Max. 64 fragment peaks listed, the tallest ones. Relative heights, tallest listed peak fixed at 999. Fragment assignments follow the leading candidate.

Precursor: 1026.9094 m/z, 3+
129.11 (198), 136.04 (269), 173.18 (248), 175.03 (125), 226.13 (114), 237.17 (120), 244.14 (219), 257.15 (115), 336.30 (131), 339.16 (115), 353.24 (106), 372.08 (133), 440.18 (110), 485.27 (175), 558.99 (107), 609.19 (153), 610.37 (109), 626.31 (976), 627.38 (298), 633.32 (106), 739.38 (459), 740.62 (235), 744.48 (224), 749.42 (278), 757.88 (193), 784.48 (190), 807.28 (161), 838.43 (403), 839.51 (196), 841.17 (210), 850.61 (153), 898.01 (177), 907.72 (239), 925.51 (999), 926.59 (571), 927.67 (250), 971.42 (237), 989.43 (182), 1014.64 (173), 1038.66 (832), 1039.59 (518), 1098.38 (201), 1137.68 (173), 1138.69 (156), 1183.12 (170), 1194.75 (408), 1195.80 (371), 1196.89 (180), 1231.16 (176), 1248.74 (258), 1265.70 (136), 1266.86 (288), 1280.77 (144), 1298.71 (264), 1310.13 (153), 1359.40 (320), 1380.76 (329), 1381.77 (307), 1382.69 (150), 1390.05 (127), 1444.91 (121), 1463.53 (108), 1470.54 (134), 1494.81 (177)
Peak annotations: 175.03 (y1 +R), 626.31 (y5), 739.38 (y6 +L), 838.43 (y7 +V), 925.51 (y8 +S), 1038.66 (y9 +L), 1137.68 (y10 +V), 1194.75 (y11 +G), 1265.70 (y12 +A), 633.32 (y12^2+), 1380.76 (y13 +D), 372.08 (b4), 485.27 (b5 +I), 757.88 (b15^2+), 907.72 (b18^2+ +AID), 971.42 (b20^2+ +AG), 784.48 (b16-18^2+), 1266.86 (b26-18^2+), 627.38 (y5 isotope), 839.51 (y7 isotope), 926.59 (y8 isotope), 1039.59 (y9 isotope), 1138.69 (y10 isotope), 1195.80 (y11 isotope), 1381.77 (y13 isotope)
Top hit: TVGNIVTGTDKQTQAAIDAGVLSVLPQLLR [highly likely, 90%]
PTMs: none
Chemical formula: C134H232N38O44
Bond coverage: 13 of 29
Measured neutral mass: 3077.706 Da

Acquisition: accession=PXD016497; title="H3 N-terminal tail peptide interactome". Sample organism: Xenopus laevis. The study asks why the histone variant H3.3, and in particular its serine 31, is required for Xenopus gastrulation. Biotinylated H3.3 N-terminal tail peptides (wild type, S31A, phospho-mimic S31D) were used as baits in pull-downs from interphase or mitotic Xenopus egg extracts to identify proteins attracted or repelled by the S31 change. Recorded for this sample: material: egg extract; extract: biotinylated H3.3 N-terminal tail peptide pull-down, streptavidin beads. The protease here was trypsin. MS instrument: Orbitrap Fusion | fragmentation: HCD. Fragment tolerance: 0.5 m/z.